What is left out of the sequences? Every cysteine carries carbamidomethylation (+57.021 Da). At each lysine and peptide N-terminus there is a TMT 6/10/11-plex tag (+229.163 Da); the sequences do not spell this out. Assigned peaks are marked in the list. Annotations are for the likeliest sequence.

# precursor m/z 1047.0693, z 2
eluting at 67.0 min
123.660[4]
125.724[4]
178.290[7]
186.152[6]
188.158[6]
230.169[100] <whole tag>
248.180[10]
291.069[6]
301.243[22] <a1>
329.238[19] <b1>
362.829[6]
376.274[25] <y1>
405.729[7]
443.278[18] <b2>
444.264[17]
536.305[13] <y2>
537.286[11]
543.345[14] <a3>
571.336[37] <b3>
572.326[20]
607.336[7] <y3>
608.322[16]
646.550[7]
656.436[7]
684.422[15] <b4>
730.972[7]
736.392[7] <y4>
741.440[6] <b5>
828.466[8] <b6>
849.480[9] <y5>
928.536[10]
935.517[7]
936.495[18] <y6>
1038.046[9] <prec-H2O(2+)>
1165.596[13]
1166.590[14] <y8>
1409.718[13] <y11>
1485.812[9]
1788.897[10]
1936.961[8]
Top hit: VNQIGSVTESLQ[Deamidated]ACK (0.65) / VNQIGSVTESIQ[Deamidated]ACK (0.20)
Leucine and isoleucine cannot be told apart here.

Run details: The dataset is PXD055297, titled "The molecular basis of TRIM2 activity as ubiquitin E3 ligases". Species in the dataset: Homo sapiens and Mus musculus. Sample conditions: method: TMT isobaric labelling, high pH reversed-phase fractionation, nanoLC-MS/MS DDA; fraction: fraction 3. For digestion, trypsin was used. Acquired with HCD fragmentation.